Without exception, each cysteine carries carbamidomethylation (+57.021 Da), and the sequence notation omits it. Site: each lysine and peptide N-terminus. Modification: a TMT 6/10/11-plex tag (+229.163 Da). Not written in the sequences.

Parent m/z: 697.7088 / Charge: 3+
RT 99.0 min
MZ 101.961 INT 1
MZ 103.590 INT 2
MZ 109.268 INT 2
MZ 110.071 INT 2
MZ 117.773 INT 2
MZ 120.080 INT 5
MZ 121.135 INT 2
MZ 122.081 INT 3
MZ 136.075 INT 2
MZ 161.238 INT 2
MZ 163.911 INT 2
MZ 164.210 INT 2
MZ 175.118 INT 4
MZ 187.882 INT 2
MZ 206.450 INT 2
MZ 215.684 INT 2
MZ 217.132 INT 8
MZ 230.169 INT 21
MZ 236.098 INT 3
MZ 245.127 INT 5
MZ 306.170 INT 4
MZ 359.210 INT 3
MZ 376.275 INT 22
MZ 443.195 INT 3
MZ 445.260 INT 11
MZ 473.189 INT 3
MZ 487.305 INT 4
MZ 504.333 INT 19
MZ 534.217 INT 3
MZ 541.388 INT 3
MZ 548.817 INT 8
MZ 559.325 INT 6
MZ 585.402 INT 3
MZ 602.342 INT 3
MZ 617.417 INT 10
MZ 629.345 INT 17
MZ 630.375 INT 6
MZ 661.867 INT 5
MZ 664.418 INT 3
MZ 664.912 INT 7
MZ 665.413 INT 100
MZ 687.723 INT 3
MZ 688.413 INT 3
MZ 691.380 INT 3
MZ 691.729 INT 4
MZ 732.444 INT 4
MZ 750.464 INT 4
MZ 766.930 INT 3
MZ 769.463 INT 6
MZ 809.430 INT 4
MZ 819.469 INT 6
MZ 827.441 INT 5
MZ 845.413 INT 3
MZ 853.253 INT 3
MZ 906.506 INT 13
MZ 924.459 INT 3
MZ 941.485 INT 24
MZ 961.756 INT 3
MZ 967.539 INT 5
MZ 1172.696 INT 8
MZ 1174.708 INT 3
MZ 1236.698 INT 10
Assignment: TNPSPTNPFSSDLQK (confidence 99%)
Modified residues: only the fixed ones; Elemental formula: C86[13C]8H149N21[15N]2O30; Precursor error: -0.2 ppm; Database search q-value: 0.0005; Source protein: Protein numb homolog (NUMB, A0ABI7ZKK3); Location: 658-672; Neutral mass: 2090.105 Da
Annotated peaks: [(941.485, "b7"), (376.275, "y1"), (230.169, "tag ion"), (504.333, "y2"), (629.345, "b4"), (906.506, "y6"), (445.260, "b2"), (617.417, "y3"), (819.469, "y5"), (827.441, "b6"), (120.080, "imm(F)"), (732.444, "y4"), (809.430, "b6-H2O"), (487.305, "y2-NH3"), (534.217, "internal PFSSD"), (924.459, "b7-NH3")]

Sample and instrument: Biological source: Felis catus. The sample: material: kidney cortex. Digestion was done with trypsin. Instrument: Orbitrap Fusion Lumos.